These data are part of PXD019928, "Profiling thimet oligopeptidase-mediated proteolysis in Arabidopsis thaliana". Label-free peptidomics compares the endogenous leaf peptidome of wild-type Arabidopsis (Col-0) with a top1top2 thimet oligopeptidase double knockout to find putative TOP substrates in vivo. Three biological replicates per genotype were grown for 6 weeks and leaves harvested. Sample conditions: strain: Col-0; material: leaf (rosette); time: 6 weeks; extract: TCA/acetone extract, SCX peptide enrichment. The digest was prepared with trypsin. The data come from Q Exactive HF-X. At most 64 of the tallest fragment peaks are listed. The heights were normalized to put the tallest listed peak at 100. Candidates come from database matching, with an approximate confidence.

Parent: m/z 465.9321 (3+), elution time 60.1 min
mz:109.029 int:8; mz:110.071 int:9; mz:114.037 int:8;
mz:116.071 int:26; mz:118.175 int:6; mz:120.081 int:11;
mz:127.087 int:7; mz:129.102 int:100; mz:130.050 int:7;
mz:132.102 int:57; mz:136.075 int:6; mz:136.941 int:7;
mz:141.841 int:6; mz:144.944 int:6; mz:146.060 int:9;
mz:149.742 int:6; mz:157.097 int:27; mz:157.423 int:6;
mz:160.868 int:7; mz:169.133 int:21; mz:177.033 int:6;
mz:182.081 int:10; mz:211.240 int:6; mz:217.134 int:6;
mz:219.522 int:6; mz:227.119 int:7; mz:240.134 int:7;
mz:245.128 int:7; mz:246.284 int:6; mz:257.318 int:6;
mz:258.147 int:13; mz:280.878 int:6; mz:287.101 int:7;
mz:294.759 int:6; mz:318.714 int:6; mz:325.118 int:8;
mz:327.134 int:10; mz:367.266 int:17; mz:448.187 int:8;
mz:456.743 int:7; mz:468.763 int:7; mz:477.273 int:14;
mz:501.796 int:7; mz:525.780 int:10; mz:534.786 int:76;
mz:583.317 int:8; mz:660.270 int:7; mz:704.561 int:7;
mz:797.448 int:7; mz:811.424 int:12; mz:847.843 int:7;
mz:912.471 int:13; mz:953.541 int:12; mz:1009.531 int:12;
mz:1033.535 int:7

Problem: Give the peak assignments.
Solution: 132.102 -> y1; 157.097 -> b2; 258.147 -> b3; 953.541 -> b9; 477.273 -> b9++; 534.786 -> b10++; 583.317 -> b11++; 240.134 -> b3-H2O; 468.763 -> b9-NH3++; 525.780 -> b10-H2O++; 129.102 -> a2

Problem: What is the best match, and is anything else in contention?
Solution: GVTKKPDLNDPVL (confidence 99%)

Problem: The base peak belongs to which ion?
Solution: The peak at m/z 129.102 is a2: the first 2 residues (GV), charge 1+, minus CO.

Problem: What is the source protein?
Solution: Cytochrome b6-f complex subunit 4 (petD, P56774), residues 2 to 14.

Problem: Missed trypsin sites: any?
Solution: The count is 1, after K4.